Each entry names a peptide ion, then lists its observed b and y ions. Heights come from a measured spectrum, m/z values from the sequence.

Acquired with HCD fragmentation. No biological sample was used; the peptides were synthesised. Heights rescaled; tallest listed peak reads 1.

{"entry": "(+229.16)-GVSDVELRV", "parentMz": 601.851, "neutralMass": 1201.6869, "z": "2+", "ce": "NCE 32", "ions": [[118.086,0.02,"y1"],[274.187,0.03,"y2"],[287.192,0.07,"b1"],[386.260,0.10,"b2"],[387.271,1.00,"y3"],[473.292,0.04,"b3"],[516.314,0.12,"y4"],[543.311,0.37,"b8^2"],[588.319,0.99,"b4"],[615.382,0.66,"y5"],[687.387,0.17,"b5"],[730.409,0.02,"y6"],[816.430,0.75,"b6"],[817.441,0.29,"y7"],[916.510,0.06,"y8"],[929.514,0.07,"b7"]]}

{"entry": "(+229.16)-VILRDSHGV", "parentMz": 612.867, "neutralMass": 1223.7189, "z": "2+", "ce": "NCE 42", "ions": [[118.086,0.02,"y1"],[175.108,0.04,"y2"],[312.167,0.67,"y3"],[329.239,1.00,"b1"],[356.258,0.16,"b4^2"],[399.199,0.29,"y4"],[413.771,0.60,"b5^2"],[442.323,0.69,"b2"],[457.287,0.19,"b6^2"],[514.226,0.16,"y5"],[525.817,0.30,"b7^2"],[554.327,0.29,"b8^2"],[555.407,0.42,"b3"],[670.327,0.08,"y6"],[711.508,0.04,"b4"],[783.411,0.21,"y7"],[826.535,0.15,"b5"],[913.567,0.05,"b6"]]}

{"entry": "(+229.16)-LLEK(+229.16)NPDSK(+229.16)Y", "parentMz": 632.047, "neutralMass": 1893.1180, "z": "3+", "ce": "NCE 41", "ions": [[182.081,0.03,"y1"],[343.254,0.84,"b1"],[419.729,0.02,"y5^2"],[456.338,0.47,"b2"],[471.823,0.18,"b4^2"],[528.845,0.38,"b5^2"],[539.339,0.21,"y2"],[577.371,0.07,"b6^2"],[585.381,0.58,"b3"],[634.884,0.71,"b7^2"],[655.379,0.17,"y7^2"],[678.400,0.08,"b8^2"],[719.901,0.12,"y8^2"],[741.398,0.20,"y4"],[776.443,0.20,"y9^2"],[838.451,1.00,"y5"],[942.639,0.05,"b4"],[952.494,0.26,"y6"],[1056.682,0.10,"b5"],[1268.761,0.05,"b7"]]}

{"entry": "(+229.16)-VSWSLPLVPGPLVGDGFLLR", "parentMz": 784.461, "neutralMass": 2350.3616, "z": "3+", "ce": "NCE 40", "ions": [[175.119,0.25,"y1"],[288.203,0.06,"y2"],[329.239,0.19,"b1"],[416.271,0.17,"b2"],[602.350,0.18,"b3"],[605.377,0.80,"y5"],[689.382,0.81,"b4"],[720.404,0.08,"y6"],[775.459,0.08,"y15^2"],[777.425,0.48,"y7"],[802.466,1.00,"b5"],[875.517,0.04,"y17^2"],[876.494,0.37,"y8"],[899.519,0.10,"b6"],[989.578,0.13,"y9"],[1012.603,0.30,"b7"],[1086.631,0.10,"y10"],[1143.652,0.16,"y11"],[1240.705,0.55,"y12"]]}

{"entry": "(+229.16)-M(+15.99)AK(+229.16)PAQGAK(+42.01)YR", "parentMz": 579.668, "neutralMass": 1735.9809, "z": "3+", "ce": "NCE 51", "ions": [[175.119,1.00,"y1"],[338.182,0.15,"y2"],[377.206,0.08,"b1"],[403.254,0.04,"b3^2"],[448.243,0.04,"b2"],[508.288,0.09,"y3"],[579.325,0.10,"y4"],[636.346,0.22,"y5"],[645.380,0.06,"y9^2"],[680.899,0.08,"y10^2"],[764.405,0.09,"y6"],[835.442,0.11,"y7"],[932.495,0.58,"y8"]]}

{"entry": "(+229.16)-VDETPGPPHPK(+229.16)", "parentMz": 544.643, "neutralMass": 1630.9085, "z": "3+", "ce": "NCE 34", "ions": [[237.168,0.03,"y2^2"],[305.697,0.06,"y3^2"],[329.239,0.02,"b1"],[354.224,0.03,"y4^2"],[376.276,0.08,"y1"],[402.750,0.28,"y5^2"],[431.261,0.03,"y6^2"],[444.266,0.07,"b2"],[473.328,1.00,"y2"],[479.787,0.18,"y7^2"],[530.311,0.07,"y8^2"],[573.308,0.10,"b3"],[580.301,0.18,"b9^2"],[594.832,0.02,"y9^2"],[610.387,0.08,"y3"],[652.346,0.01,"y10^2"],[674.356,0.23,"b4"],[707.440,0.19,"y4"],[804.493,0.02,"y5"],[828.430,0.44,"b6"],[861.514,0.02,"y6"],[925.483,0.01,"b7"],[958.567,0.01,"y7"]]}

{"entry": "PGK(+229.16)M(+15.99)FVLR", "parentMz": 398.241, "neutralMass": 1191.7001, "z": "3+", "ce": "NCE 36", "ions": [[155.081,0.39,"b2"],[175.119,1.00,"y1"],[256.673,0.48,"b3^2"],[288.203,0.30,"y2"],[330.191,0.13,"b4^2"],[341.191,0.02,"y5^2"],[387.271,0.46,"y3"],[403.725,0.04,"b5^2"],[512.339,0.11,"b3"],[519.820,0.04,"y6^2"],[534.340,0.52,"y4"],[548.331,0.22,"y7^2"],[681.375,0.07,"y5"]]}

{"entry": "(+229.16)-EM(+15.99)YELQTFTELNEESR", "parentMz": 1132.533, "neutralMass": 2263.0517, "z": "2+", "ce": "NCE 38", "ions": [[175.119,0.36,"y1"],[262.151,0.70,"y2"],[359.213,1.00,"b1"],[391.194,0.28,"y3"],[489.230,0.04,"y8^2"],[506.248,0.13,"b2"],[520.236,0.11,"y4"],[634.279,0.17,"y5"],[669.312,0.05,"b3"],[747.363,0.43,"y6"],[798.354,0.20,"b4"],[876.406,0.17,"y7"],[911.438,0.13,"b5"],[977.453,0.15,"y8"],[1039.497,0.09,"b6"],[1124.522,0.26,"y9"],[1140.544,0.03,"b7"],[1225.570,0.22,"y10"],[1353.628,0.18,"y11"],[1466.712,0.20,"y12"],[1595.755,0.05,"y13"],[1758.818,0.06,"y14"]]}

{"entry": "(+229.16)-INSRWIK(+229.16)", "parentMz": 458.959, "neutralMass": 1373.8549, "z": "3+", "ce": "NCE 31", "ions": [[245.184,0.05,"y2^2"],[338.223,0.02,"y3^2"],[343.254,0.14,"b1"],[350.719,0.67,"b4^2"],[376.276,1.00,"y1"],[416.274,0.05,"y4^2"],[443.758,0.14,"b5^2"],[457.297,0.16,"b2"],[459.790,0.05,"y5^2"],[489.360,0.58,"y2"],[500.301,0.16,"b6^2"],[516.811,0.19,"y6^2"],[544.329,0.14,"b3"],[675.439,0.56,"y3"]]}

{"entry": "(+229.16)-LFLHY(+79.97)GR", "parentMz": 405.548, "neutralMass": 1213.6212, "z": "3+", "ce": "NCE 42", "ions": [[175.119,0.19,"y1"],[232.140,0.17,"y2"],[306.618,0.18,"y4^2"],[343.254,1.00,"b1"],[363.160,0.01,"y5^2"],[475.170,0.38,"y3"],[490.323,0.41,"b2"],[603.407,0.07,"b3"],[612.229,0.13,"y4"],[725.313,0.02,"y5"]]}

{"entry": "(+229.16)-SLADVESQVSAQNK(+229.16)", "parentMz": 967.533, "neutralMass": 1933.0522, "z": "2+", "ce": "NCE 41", "ions": [[317.202,0.45,"b1"],[376.276,0.22,"y1"],[430.286,0.29,"b2"],[490.319,0.20,"y2"],[501.323,0.19,"b3"],[616.350,1.00,"b4"],[618.377,0.12,"y3"],[689.414,0.11,"y4"],[715.419,0.18,"b5"],[776.446,0.17,"y5"],[844.461,0.20,"b6"],[875.515,0.06,"y6"],[931.493,0.10,"b7"],[1003.573,0.02,"y7"],[1059.552,0.10,"b8"],[1090.605,0.04,"y8"],[1158.620,0.04,"b9"],[1219.648,0.02,"y9"],[1245.652,0.02,"b10"],[1318.716,0.02,"y10"]]}